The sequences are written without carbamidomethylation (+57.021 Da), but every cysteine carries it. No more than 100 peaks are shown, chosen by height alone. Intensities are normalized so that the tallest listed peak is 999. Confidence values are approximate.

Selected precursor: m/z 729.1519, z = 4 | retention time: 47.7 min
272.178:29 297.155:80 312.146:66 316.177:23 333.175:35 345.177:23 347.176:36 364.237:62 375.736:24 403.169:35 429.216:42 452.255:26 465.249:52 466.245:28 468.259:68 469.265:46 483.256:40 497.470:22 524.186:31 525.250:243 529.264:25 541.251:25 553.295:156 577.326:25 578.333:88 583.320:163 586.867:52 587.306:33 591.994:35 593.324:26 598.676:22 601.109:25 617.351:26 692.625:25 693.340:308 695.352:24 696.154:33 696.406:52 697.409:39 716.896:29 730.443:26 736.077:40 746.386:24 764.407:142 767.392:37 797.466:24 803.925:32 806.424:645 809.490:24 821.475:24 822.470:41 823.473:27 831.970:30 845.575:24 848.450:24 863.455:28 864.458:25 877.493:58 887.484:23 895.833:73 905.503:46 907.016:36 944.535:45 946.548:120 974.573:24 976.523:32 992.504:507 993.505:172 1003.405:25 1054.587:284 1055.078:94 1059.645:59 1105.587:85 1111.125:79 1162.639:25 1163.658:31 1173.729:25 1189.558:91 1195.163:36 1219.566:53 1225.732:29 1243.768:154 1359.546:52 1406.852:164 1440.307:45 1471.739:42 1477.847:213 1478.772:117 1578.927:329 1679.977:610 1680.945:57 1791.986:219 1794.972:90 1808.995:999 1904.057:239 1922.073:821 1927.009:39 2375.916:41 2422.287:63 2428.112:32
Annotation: 297.155 internal PQA, 333.175 y3, 364.237 internal LLH, 429.216 internal WIE, 465.249 internal PQAPA, 468.259 internal PALW, 525.250 b5, 578.333 internal PQAPAL, 583.320 y5, 586.867 y10^2+, 693.340 b7, 696.406 y6, 697.409 y6 isotope, 806.424 b8, 809.490 y7, 831.970 y15-NH3^2+, 895.833 y24^3+, 946.548 y8, 992.504 b9, 993.505 b9 isotope, 1054.587 y18^2+, 1105.587 b10, 1111.125 y19^2+, 1195.163 y21^2+, 1225.732 y11-H2O, 1477.847 y13, 1808.995 y16, 1904.057 y17-H2O, 1922.073 y17
Proposed peptides:
1. PMPQAPALWIETTAYALLHLLLHEGK: 0.99
PTMs: none | Elemental formula: C137H213N33O35S | Intensity explained: 57% | Backbone bonds with an ion: 13 of 25 | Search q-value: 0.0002 | Stretches of unproven order: P1-M2, P3-A5, P6-A7, E11-T13, A14-A16, L22-H23, E24-K26

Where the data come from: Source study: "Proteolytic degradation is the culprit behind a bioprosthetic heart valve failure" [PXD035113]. Biological source: Homo sapiens. Proteins were cut into peptides with trypsin. Instrument of acquisition: maXis.